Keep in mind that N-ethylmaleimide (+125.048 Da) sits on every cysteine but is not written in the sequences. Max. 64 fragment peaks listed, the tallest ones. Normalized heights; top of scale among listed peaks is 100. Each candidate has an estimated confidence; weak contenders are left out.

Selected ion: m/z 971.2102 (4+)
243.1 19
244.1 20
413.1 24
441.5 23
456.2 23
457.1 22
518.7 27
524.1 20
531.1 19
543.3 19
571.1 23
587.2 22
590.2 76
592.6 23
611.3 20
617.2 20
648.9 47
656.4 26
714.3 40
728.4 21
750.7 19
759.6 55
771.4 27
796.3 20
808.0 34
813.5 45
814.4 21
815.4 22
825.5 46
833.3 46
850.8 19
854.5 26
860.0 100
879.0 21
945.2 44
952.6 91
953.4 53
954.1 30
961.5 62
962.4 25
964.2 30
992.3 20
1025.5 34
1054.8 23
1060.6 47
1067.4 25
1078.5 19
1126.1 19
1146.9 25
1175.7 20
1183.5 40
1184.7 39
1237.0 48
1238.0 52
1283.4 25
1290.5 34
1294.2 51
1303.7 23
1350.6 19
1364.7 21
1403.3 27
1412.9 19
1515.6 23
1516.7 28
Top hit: IMRPTDVPDTGLLCDLLWSDPDKDVQGWGENDR, probability 99%
Elemental formula: C168H257N45O57S2; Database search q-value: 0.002; Protein match: Serine/threonine-protein phosphatase PP1-beta catalytic subunit (PPP1CB, P62140); Protein positions: 188-220; Taxon: Homo sapiens; Observed mass: 3880.812 Da; Order not shown by the fragments: I1-D6, T10-G11, C14-L17, W18-D20, P21-D22, K23-D24, G27-W28, G29-R33
Explained peaks: y5 at 590.2, y7 +GW at 833.3, y8 +Q at 961.5, y9 +V at 1060.6, y13 at 1515.6, y16(2+) +WSD at 952.6, y20(2+) at 1237.0, y20(3+) at 825.5, b6 at 714.3, b7 +V at 813.5, b8(2+) +P at 456.2, b9 +D at 1025.5, b11 +TG at 1183.5, b11(2+) at 592.6, b12(2+) +L at 648.9, b22(2+) at 1290.5, b7-NH3 at 796.3, b7 13C at 814.4, y8 13C at 962.4

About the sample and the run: The study covers Homo sapiens and Mus musculus. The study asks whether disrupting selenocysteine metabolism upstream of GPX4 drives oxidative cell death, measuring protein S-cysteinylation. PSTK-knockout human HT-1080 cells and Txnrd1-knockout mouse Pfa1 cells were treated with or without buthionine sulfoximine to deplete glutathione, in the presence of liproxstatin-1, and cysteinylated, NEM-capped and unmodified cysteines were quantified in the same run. Conditions of this sample: extract: in-gel tryptic digest. Digestion was done with trypsin. Instrument and fragmentation method: Orbitrap Fusion Lumos, HCD. Fragment tolerance: 0.5 m/z.